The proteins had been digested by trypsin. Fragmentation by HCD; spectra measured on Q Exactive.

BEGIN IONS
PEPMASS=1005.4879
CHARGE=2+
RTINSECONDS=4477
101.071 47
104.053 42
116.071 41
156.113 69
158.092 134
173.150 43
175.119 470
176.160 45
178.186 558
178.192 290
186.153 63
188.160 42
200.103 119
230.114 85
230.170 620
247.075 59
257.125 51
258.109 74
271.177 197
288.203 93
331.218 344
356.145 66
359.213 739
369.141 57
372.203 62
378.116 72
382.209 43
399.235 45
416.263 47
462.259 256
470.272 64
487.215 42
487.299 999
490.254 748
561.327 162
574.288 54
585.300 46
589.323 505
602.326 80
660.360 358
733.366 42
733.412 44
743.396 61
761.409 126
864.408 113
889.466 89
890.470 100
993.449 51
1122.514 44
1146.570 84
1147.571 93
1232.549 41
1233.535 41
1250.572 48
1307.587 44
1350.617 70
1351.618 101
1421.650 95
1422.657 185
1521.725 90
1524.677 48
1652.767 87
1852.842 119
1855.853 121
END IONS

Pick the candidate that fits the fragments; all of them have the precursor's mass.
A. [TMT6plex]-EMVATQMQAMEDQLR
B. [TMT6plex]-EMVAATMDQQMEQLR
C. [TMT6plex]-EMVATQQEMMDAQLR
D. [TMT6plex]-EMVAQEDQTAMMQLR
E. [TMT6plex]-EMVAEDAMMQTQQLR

Candidate C. Ion matches (b and y): 11 for A, 9 for B, 17 for C, 9 for D and 9 for E.

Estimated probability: 99%
Ion assignments:
  101.071 immonium Q
  104.053 immonium M
  158.092 y1-NH3
  175.119 y1
  200.103 internal AQ
  230.114 internal TQ
  230.170 intact tag
  247.075 internal MD
  257.125 internal QQ
  258.109 internal QE
  271.177 y2-NH3
  288.203 y2
  331.218 a1
  359.213 b1
  378.116 internal MMD
  399.235 y3-NH3
  416.263 y3
  462.259 a2
  470.272 y4-NH3
  487.215 internal TQQE
  487.299 y4
  490.254 b2
  561.327 a3
  585.300 y5-NH3
  589.323 b3
  602.326 y5
  660.360 b4
  733.366 y6
  733.412 a5
  743.396 b5-H2O
  761.409 b5
  864.408 y7
  889.466 b6
  890.470 b6 iso1
  993.449 y8
  1146.570 b8
  1147.571 b8 iso1
  1232.549 y10-NH3
  1350.617 y11
  1351.618 y11 iso1
  1421.650 y12